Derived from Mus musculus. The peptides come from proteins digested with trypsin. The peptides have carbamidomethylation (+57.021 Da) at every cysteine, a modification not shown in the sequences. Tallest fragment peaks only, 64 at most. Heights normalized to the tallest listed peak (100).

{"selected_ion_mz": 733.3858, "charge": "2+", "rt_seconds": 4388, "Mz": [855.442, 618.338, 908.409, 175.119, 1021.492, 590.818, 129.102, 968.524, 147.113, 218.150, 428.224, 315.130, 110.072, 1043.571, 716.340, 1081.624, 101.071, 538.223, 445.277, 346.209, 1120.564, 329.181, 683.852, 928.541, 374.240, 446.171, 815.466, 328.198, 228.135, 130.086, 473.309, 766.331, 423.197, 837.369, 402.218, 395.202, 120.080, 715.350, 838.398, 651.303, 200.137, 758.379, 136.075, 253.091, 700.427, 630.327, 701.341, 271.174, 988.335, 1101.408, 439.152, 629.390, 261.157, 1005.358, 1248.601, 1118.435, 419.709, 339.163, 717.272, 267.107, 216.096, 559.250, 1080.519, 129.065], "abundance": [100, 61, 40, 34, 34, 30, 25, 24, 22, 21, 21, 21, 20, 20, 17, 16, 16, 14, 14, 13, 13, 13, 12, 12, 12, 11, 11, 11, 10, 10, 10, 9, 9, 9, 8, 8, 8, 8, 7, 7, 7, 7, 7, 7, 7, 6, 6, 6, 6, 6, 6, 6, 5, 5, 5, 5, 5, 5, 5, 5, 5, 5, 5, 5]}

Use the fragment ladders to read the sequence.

Precursor at m/z 733.3858 and 2+, hence neutral mass 1464.757 Da.

y fragments, read from the C-terminus, starting with one water and one proton (19.018):
y1 147.113: +128.095 = K
y2 218.150: +71.037 = A
y3 346.209: +128.059 = Q
y4 445.277: +99.068 = V
y6 629.390: +184.113 = maybe A + L/I; order not shown
y7 700.427: +71.037 = A
y8 815.466: +115.039 = D
y9 928.541: +113.075 = L/I
y10 1043.571: +115.030 = D
From the final y ion to the full peptide (MH+): 422.19 = a gap, left open

With a proton (1.007) as the starting point, the b ladder from the N-terminus reads:
b 423.197: +422.190 = a gap, left open
b 538.223: +115.026 = D
b 651.303: +113.080 = L/I
b 766.331: +115.028 = D
b 837.369: +71.038 = A
b 908.409: +71.040 = A
b 1021.492: +113.083 = L/I
b 1120.564: +99.072 = V
Last b ion to whole peptide (MH+, less water): 327.19 = a gap, left open

The steps fix <gap 422.190>DLDAALVQAK, where a mass stands for residues that they leave open. Read L as L or I.

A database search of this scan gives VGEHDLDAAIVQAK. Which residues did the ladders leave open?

VGEH weighs 422.191, for the gap of 422.190.
Peptide mass: 1464.757 Da (calculated).

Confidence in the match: confident
Peak identities: 908.409: b9; 1021.492: b10; 590.818: y11^2; 129.102: a2; 147.113: y1; 218.150: y2; 110.072: immonium H; 1043.571: y10; 101.071: immonium Q; 538.223: b5; 445.277: y4; 346.209: y3; 1120.564: b11; 329.181: y3-NH3; 683.852: y13^2; 928.541: y9; 815.466: y8; 328.198: y3-H2O; 228.135: internal-VQ; 130.086: y1-NH3; 766.331: b7; 423.197: b4; 837.369: b8; 395.202: a4; 651.303: b6; 200.137: y2-H2O; 253.091: internal-HD; 700.427: y7; 629.390: y6; 1248.601: b12; 267.107: internal-EH